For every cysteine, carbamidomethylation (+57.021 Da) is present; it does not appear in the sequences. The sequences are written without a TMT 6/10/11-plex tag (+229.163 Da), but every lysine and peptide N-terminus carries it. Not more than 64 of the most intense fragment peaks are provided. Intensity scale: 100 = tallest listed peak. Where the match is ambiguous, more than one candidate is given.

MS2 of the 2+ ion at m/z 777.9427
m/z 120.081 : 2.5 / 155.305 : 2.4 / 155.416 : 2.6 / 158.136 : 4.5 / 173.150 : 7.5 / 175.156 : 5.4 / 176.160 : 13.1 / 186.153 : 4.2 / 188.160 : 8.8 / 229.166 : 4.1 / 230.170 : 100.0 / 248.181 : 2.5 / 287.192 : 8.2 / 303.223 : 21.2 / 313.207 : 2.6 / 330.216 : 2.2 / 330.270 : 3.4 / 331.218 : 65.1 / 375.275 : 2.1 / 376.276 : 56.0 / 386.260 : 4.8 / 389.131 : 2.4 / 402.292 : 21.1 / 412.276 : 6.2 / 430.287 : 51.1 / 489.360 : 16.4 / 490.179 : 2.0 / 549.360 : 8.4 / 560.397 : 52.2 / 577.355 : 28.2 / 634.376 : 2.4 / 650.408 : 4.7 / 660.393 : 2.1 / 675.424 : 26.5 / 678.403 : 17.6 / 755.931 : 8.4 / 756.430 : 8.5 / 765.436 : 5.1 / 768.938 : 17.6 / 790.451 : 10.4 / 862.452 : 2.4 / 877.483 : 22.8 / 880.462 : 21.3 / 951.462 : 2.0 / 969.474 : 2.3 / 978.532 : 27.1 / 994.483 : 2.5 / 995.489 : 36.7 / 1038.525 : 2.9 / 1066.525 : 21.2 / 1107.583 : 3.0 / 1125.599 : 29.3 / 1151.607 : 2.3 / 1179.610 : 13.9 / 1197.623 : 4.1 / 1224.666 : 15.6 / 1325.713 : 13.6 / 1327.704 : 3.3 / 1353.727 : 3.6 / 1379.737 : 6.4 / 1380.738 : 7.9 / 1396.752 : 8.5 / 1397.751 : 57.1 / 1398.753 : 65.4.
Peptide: TVFTSDDALK
Confidence: very high, 99%
Bond coverage: 9 of 9 | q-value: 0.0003 | Observed mass: 1553.871 Da | Residues the ladder does not order: none
Annotated peaks: 120.08 [immonium F], 230.17 [tag ion], 303.22 [a1], 331.22 [b1], 376.28 [y1], 389.13 [internal SDDA], 402.29 [a2], 412.28 [b2-18], 430.29 [b2], 489.36 [y2], 549.36 [a3], 560.40 [y3], 577.36 [b3], 650.41 [a4], 660.39 [b4-18], 675.42 [y4], 678.40 [b4], 765.44 [b5], 768.94 [precursor-18^2+], 790.45 [y5], 862.45 [b6-18], 877.48 [y6], 880.46 [b6], 978.53 [y7], 995.49 [b7], 1038.53 [a8], 1066.53 [b8], 1107.58 [y8-18], 1125.60 [y8], 1151.61 [a9], 1179.61 [b9], 1224.67 [y9]

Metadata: The sample under study is from Synechococcus elongatus PCC 7942 = FACHB-805. Conditions of this sample: strain: PCC 7942; time: dawn; extract: insoluble pellet fraction. The digest was prepared with trypsin. Precursors were fragmented using HCD; instrument: Orbitrap Fusion Lumos.